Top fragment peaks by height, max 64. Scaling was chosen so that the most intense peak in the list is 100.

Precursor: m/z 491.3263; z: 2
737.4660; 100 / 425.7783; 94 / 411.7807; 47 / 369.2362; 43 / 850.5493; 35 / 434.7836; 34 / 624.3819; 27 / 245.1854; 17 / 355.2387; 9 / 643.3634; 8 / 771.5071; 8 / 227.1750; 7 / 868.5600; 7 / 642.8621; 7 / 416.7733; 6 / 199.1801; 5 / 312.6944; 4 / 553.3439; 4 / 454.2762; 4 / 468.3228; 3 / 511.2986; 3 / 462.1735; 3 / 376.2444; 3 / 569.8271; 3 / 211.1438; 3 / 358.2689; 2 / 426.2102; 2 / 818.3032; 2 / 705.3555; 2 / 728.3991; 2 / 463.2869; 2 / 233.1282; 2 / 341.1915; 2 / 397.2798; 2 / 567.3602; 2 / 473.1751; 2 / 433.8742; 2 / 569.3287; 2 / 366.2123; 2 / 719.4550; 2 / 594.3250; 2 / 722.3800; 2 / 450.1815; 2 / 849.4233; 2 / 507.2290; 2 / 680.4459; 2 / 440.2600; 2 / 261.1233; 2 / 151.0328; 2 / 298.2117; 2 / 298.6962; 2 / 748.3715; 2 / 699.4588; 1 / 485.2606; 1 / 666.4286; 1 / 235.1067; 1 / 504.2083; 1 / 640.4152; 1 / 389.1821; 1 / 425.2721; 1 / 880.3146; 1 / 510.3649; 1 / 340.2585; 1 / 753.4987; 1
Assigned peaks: 245.1854 -> y2, 358.2689 -> y3, 771.5071 -> y7, 868.5600 -> y8, 434.7836 -> y8++, 211.1438 -> b2, 454.2762 -> b4, 553.3439 -> b5, 624.3819 -> b6, 312.6944 -> b6++, 737.4660 -> b7, 369.2362 -> b7++, 850.5493 -> b8, 425.7783 -> b8++, 227.1750 -> y2-H2O, 340.2585 -> y3-H2O, 753.4987 -> y7-H2O, 719.4550 -> b7-H2O, 416.7733 -> b8-H2O++, 298.2117 -> int(ALI), 341.1915 -> int(PSR), 397.2798 -> int(VALI), 440.2600 -> int(PSRV), 511.2986 -> int(PSRVA)
Interpretation: IPSRVALIL (85%); or LPSRLGLLL (10%)
Modified residues: none; Calculated monoisotopic mass: 980.6383 Da; Error: -0.2 ppm; Backbone bonds with an ion: 7 of 8; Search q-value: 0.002; Taxon: Homo sapiens; Precursor neutral mass: 980.638 Da; Order not fixed by the main ion series: S3-R4

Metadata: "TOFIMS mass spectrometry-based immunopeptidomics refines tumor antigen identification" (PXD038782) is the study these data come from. Derived from Homo sapiens. Conditions of this sample: extract: HLA ligand immunoaffinity purification; method: Orbitrap Fusion Lumos DDA. Sample preparation did not include digestion with a protease. The method of fragmentation was CID.